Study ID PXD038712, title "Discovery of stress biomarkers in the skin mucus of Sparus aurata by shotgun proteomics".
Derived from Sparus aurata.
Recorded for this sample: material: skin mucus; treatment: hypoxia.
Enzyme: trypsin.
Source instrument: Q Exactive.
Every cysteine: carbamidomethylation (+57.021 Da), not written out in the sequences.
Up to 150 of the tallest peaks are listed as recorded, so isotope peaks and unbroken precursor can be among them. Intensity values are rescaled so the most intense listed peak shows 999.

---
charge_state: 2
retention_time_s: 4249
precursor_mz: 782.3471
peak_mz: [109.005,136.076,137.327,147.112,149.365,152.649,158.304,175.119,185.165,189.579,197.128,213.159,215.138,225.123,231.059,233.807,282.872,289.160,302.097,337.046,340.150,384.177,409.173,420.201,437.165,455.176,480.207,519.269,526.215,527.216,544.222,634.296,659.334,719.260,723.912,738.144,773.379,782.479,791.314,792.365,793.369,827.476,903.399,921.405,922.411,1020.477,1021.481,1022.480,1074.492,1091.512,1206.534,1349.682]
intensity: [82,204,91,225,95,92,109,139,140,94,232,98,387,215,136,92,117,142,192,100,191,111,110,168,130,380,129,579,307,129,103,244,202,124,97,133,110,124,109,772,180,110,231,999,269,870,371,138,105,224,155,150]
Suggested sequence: ELDDAVESADVMNR [90%]
Modifications: none
Theoretical neutral mass: 1562.6883 Da
Error: -5.5 ppm
Explained intensity: 69%
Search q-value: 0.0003
Neutral mass: 1562.680 Da
Assigned peaks:
- y1, 175.12
- a2, 215.14
- b2-H2O, 225.12
- DD internal, 231.06
- y2, 289.16
- DDA internal, 302.10
- b3-H2O, 340.15
- y3, 420.20
- b4-H2O, 455.18
- y4, 519.27
- b5-H2O, 526.22
- b5-H2O+i, 527.22
- b5, 544.22
- y5, 634.30
- y7, 792.37
- y7+i, 793.37
- y8-H2O, 903.40
- y8, 921.41
- y8+i, 922.41
- y9, 1020.48
- y9+i, 1021.48
- y9+2i, 1022.48
- y10-NH3, 1074.49
- y10, 1091.51
- y11, 1206.53